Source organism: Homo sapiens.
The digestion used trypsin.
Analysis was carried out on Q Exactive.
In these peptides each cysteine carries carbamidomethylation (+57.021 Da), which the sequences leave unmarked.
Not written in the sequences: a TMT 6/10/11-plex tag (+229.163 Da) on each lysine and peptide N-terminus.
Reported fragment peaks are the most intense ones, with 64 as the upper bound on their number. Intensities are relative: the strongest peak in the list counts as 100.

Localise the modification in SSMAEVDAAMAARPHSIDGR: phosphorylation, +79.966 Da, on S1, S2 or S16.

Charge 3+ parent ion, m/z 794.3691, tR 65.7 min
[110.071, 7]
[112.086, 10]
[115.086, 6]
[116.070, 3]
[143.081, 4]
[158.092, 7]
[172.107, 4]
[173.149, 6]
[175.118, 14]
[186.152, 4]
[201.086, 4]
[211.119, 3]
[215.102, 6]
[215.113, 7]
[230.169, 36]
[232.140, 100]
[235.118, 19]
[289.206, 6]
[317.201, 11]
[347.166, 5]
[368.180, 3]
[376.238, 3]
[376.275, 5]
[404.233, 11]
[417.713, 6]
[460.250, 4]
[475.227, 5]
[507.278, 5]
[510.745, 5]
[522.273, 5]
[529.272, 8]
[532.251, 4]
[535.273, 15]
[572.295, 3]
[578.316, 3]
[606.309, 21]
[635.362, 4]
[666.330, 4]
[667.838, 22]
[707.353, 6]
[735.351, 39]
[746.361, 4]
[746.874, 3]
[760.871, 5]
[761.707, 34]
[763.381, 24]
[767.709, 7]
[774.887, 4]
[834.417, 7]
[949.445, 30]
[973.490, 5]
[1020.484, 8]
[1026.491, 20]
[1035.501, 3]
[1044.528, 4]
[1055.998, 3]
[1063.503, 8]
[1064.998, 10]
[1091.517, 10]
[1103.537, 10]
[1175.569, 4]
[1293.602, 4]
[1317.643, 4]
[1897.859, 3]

The ion evidence from b3 at 535.273, b4 at 606.309 and b5 at 735.351 matches a modified S16 and not a modification on S2. S16 accounts for b3 at 535.273, b4 at 606.309 and b5 at 735.351, which S1 cannot do. The position is S16, as in SSMAEVDAAMAARPHS[+79.9663]IDGR.

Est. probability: 99%
Annotated peaks:
110.071 imm(H)
112.086 imm(R-NH3)
115.086 int. AA-CO
143.081 int. AA
158.092 y1-NH3
175.118 y1
201.086 int. AE
215.102 int. VD
215.113 y2-NH3
230.169 intact tag
232.140 y2
235.118 int. PH
289.206 a1
317.201 b1
347.166 y3
376.238 a2
404.233 b2
460.250 y4
507.278 a3
529.272 y5-H3PO4
535.273 b3
578.316 a4
606.309 b4
666.330 y6-H3PO4
667.838 y13-H3PO4 2+
707.353 a5
735.351 b5
760.871 b13 2+
761.707 prec-H3PO4 3+
763.381 y7-H3PO4
774.887 y15-H3PO4 2+
834.417 b6
949.445 b7
1020.484 b8
1026.491 b18-H3PO4 2+
1091.517 b9
1293.602 b11